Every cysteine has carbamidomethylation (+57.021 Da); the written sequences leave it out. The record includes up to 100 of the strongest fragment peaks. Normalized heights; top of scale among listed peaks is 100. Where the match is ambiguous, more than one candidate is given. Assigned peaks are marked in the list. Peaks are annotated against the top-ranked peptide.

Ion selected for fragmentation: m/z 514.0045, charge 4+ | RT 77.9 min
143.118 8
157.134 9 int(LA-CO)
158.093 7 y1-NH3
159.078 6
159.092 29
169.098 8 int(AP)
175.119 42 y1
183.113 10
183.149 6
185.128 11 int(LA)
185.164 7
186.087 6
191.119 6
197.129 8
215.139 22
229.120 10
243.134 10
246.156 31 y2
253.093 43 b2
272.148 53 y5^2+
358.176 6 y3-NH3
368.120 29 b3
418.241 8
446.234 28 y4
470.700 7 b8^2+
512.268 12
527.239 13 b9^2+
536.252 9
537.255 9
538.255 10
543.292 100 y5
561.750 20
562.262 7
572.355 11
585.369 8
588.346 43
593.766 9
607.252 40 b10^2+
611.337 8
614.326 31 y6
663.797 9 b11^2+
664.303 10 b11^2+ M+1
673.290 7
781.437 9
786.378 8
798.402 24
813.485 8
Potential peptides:
1) DHDPDRFGICLLAPAEAR - 0.99
Modified residues: only the fixed ones | Chemical formula: C88H137N27O28S | Theoretical neutral mass: 2051.9847 Da | Mass error: +2.0 ppm | Share of listed intensity explained: 59% | Cleavages seen: 11 of 17 | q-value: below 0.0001 | Protein: Squalene/phytoene synthase (Pden_4061, A1B9D3) | Location: 12-29 | Neutral mass: 2051.989 Da

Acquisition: Organism of origin: Paracoccus denitrificans PD1222. Sample details: strain: PD1222; material: cells; time: mid-exponential phase; extract: SDS lysate, tryptic peptides (SP3). Cleaved with trypsin. Data were collected on Q Exactive.